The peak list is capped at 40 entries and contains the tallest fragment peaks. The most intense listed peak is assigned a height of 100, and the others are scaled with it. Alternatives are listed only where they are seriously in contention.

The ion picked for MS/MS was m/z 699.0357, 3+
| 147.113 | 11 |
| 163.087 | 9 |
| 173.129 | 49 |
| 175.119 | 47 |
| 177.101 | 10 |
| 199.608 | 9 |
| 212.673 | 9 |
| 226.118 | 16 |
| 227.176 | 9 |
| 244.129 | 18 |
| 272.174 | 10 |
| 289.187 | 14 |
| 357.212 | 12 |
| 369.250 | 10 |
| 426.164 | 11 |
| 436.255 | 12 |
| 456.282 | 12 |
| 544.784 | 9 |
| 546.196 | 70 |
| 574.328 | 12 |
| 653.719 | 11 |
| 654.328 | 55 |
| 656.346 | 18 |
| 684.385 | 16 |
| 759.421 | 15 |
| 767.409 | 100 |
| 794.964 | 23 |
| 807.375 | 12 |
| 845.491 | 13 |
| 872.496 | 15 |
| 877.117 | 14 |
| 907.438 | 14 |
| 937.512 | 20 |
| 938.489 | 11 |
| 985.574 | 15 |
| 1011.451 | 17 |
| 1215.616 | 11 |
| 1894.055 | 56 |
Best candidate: DKIVLDVGC[+57.0215]GTGILSMFAAK
Confidence: 99%
Also possible: nothing close
Formula: C92H155N23O28S2
Monoisotopic mass: 2094.0853 Da
Mass error: -0.0 ppm
Intensity explained: 37%
Backbone bonds with an ion: 11 of 19
From protein: type I protein arginine methyltransferase (NEMVEDRAFT_v1g179399, A7RLI7)
Measured neutral mass: 2094.085 Da
Ion assignments: 147.113 [y1]; 226.118 [b2-H2O]; 244.129 [b2]; 289.187 [y3]; 357.212 [b3]; 436.255 [y4]; 456.282 [b4]; 654.328 [y6]; 684.385 [b6]; 767.409 [y7]; 937.512 [y9]; 1215.616 [b12]

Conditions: Species of origin: Nematostella vectensis. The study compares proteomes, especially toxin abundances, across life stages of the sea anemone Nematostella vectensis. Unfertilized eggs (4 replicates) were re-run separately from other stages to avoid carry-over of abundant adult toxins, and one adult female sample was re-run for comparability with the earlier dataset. Protein digestion was performed with trypsin. Acquired on Q Exactive. Fragments with a clear isotope pattern were recalculated as singly charged ions.